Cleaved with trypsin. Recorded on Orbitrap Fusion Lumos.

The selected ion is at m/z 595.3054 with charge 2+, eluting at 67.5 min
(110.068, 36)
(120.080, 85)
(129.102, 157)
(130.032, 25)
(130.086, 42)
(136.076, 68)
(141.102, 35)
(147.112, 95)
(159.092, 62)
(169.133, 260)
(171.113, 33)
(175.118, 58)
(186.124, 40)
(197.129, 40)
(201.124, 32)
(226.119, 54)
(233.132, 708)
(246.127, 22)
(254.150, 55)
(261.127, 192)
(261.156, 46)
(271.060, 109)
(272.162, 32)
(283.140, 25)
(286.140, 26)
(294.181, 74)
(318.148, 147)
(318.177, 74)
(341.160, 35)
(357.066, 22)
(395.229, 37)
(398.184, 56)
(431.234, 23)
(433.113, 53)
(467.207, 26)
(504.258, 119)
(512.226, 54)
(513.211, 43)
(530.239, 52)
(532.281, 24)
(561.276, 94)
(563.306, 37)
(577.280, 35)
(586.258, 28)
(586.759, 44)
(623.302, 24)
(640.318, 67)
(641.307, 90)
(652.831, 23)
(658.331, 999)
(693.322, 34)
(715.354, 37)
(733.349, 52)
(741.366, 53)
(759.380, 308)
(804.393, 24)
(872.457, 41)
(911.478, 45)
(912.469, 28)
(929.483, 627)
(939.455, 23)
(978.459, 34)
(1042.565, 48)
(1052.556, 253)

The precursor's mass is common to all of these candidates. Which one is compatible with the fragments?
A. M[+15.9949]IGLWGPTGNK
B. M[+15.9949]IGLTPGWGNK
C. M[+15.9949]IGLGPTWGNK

M[+15.9949]IGLTPGWGNK, labeled B. Matched fragment ions of the b and y series: 10 for A, 14 for B and 11 for C.

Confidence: 0.99
Peak assignments: 147.112 [y1]; 261.156 [y2]; 318.177 [y3]; 504.258 [y4]; 561.276 [y5]; 658.331 [y6]; 759.380 [y7]; 872.457 [y8]; 929.483 [y9]; 1042.565 [y10]; 261.127 [b2]; 318.148 [b3]; 431.234 [b4]; 532.281 [b5]; 129.102 [y1-18]; 130.086 [y1-17]; 641.307 [y6-17]; 741.366 [y7-18]; 911.478 [y9-18]; 912.469 [y9-17]; 197.129 [b2-64]; 254.150 [b3-64]; 233.132 [a2]; 563.306 [prec-64^2+]; 171.113 [internal IG]; 272.162 [internal GLT]; 341.160 [internal PGW]; 398.184 [internal PGWG]; 512.226 [internal PGWGN]; 159.092 [imm W]